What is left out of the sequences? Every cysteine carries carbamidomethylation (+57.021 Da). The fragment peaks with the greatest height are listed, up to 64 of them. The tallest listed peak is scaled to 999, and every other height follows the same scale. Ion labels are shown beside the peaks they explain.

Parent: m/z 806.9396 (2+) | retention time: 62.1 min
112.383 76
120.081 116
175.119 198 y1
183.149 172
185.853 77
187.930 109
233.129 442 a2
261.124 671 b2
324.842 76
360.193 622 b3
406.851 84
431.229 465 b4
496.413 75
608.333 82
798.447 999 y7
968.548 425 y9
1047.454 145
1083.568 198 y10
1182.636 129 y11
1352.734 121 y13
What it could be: {"[Delta:H(2)C(2)]-AYVAVDGIPQGVLER": "85%"}
Calculated monoisotopic mass: 1611.8621 Da | Precursor error: +1.6 ppm | Explained intensity: 81% | Bonds covered: 7 of 14 | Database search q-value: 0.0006 | From protein: Beta-galactosidase (GLB1, P16278) | Species: Homo sapiens | Neutral mass: 1611.865 Da | Order not fixed by the main ion series: A1-Y2, G7-I8, P9-E14

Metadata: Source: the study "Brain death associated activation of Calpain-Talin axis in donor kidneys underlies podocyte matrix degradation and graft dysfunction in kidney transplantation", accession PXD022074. The sample originates from Homo sapiens. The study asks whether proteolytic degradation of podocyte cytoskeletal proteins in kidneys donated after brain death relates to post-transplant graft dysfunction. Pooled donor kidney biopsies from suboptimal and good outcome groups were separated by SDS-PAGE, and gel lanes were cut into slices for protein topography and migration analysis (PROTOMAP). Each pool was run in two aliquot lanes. Sample conditions: run type: fraction series; material: kidney cortex biopsy, pooled; fraction: gel slice 12. The proteins underwent trypsin digestion. Instrument | Q Exactive HF.